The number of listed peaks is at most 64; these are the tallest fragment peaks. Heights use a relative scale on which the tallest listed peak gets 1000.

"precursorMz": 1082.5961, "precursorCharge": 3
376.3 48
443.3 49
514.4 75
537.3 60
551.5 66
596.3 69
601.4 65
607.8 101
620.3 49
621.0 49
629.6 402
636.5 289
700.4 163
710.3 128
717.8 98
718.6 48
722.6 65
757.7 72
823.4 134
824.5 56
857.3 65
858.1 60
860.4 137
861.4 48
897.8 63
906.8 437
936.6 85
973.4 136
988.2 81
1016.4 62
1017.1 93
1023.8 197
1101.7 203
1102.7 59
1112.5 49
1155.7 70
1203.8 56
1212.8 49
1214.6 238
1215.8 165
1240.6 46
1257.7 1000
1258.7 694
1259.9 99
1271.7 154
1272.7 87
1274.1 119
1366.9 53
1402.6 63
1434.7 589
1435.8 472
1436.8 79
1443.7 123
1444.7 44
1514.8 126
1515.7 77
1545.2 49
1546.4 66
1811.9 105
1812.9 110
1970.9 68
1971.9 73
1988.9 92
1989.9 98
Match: (tmt)-NVASVC(cam)LQIGYPTVASVPHSIINGYK(tmt) 0.99
PTMs: a TMT 6/10/11-plex tag on the N-terminus, carbamidomethylation on C6 and a TMT 6/10/11-plex tag on K26
Calculated monoisotopic mass: 3244.7684 Da
Error: -0.6 ppm
Intensity explained: 79%
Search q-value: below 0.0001
Organism: Mus musculus
Order not shown by the fragments: N1-V2, P12-V14, S16-V17, P18-H19, G24-Y25
Labelled peaks:
376.3 y1
596.3 y3
710.3 y4
823.4 y5
936.6 y6
1257.7 y9
629.6 y9^2+
1443.7 y11
722.6 y11^2+
1514.8 y12
1811.9 y15
906.8 y15^2+
988.2 y16^2+
1016.4 y17^2+
1274.1 y21^2+
1366.9 y23^2+
443.3 b2
514.4 b3
601.4 b4
700.4 b5
860.4 b6
973.4 b7
1101.7 b8
1214.6 b9
607.8 b9^2+
1271.7 b10
636.5 b10^2+
1434.7 b11
717.8 b11^2+
1988.9 b17
1112.5 b19^2+
1155.7 b20^2+
1240.6 y9-NH3
824.5 y5 13C
861.4 b6 13C
1102.7 b8 13C
1215.8 b9 13C
1258.7 y9 13C
1272.7 b10 13C
1444.7 y11 13C
1515.7 y12 13C
1812.9 y15 13C
1989.9 b17 13C

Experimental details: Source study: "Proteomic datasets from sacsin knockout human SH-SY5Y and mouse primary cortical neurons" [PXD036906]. The sample was sourced from Mus musculus. Proteolysis: trypsin. The spectra were recorded with CID fragmentation. The fragment scans are low resolution (about ±0.5 m/z).